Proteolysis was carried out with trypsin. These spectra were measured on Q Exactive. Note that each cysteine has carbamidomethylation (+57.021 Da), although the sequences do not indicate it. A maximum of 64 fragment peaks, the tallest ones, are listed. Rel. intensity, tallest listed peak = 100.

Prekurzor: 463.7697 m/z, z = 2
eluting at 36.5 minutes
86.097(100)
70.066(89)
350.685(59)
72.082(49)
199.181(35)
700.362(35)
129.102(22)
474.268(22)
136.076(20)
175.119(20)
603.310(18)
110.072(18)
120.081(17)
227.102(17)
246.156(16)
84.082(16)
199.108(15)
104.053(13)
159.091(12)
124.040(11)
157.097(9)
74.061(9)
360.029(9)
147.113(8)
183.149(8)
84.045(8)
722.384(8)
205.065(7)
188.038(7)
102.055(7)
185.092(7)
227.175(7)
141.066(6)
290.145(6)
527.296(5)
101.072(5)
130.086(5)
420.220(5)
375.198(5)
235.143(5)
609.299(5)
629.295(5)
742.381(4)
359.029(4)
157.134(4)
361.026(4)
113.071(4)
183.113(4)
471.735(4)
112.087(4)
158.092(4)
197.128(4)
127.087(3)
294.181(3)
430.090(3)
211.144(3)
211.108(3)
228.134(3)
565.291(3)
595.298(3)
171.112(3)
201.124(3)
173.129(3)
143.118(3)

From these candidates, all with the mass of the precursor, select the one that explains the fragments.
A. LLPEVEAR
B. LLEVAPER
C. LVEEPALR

The answer is LLPEVEAR, option A. Tally of matched b and y ions: 8 for A, 4 for B and 1 for C.

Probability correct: 99%
Matched peaks: 70.07: immonium P, 72.08: immonium V, 84.05: immonium E-18, 86.10: immonium L/I, 102.06: immonium E, 112.09: immonium R-17, 158.09: y1-17, 175.12: y1, 183.15: internal LP-28, 199.11: internal PE-28, 199.18: a2, 211.14: internal LP, 227.10: internal PE, 227.18: b2, 246.16: y2, 350.69: y6^2, 375.20: y3, 474.27: y4, 603.31: y5, 700.36: y6